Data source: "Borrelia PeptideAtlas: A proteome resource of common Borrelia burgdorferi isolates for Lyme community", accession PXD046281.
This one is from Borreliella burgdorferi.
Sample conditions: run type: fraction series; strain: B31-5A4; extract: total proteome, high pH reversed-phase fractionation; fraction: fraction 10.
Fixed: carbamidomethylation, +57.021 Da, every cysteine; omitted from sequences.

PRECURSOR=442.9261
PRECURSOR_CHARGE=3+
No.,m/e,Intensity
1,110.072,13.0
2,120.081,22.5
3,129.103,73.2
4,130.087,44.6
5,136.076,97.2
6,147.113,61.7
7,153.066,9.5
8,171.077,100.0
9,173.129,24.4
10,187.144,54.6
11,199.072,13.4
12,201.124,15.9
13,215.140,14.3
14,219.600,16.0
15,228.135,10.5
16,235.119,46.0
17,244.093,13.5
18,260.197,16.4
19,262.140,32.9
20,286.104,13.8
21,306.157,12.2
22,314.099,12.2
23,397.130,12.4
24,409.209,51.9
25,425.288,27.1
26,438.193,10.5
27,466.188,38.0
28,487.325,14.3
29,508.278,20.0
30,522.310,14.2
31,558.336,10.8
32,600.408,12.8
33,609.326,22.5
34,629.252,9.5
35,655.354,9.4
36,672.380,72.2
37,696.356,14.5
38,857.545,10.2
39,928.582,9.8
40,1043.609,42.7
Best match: [+42.0106]-QIEGNKIEILK
P(correct): 0.99
Close rivals: nothing close
Modified residues: acetylation on the N-terminus | Precursor error: +0.8 ppm | Matched intensity: 37% | Precursor neutral mass: 1325.756 Da | Residues whose order the peaks leave open: E3-G4, N5-E8
Identified fragments: y1-H2O (129.103), y1-NH3 (130.087), y1 (147.113), b1 (171.077), y3++ (187.144), y2 (260.197), y9++ (522.310), y7 (857.545), y9 (1043.609)